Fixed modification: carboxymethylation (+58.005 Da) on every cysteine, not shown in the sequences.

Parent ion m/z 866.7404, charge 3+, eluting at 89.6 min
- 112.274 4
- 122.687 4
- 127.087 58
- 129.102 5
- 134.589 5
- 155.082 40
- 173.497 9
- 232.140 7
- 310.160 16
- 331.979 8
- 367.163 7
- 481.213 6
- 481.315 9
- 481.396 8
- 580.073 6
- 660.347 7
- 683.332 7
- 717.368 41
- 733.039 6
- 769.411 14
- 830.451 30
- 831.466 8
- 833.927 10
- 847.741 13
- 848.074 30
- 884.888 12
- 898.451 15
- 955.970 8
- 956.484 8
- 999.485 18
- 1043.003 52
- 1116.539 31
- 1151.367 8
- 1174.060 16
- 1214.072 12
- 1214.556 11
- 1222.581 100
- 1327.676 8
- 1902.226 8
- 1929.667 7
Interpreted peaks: 232.140 y2; 660.347 y8; 717.368 y9; 830.451 y10; 769.411 y16^2+; 833.927 y17^2+; 898.451 y18^2+; 955.970 y19^2+; 999.485 y20^2+; 1043.003 y21^2+; 1116.539 y22^2+; 1174.060 y23^2+; 1222.581 y24^2+; 847.741 y25^3+; 155.082 b2; 367.163 b4; 884.888 b16^2+; 1214.072 y24-NH3^2+; 127.087 a2; 848.074 y25^3+ 13C
Proposed sequence: GPPDFSSDEEREPT[Formyl]PVLGSGAAAAGR (confidence 0.80)
Neutral mass: 2597.199 Da

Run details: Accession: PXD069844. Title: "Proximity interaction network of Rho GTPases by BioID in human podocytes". Taxonomy: Homo sapiens. Sample conditions: material: immortalized podocytes, streptavidin pulldown; treatment: BioID bait Cdc42; genotype: wild type. The proteins underwent trypsin digestion. MS used: Orbitrap Fusion.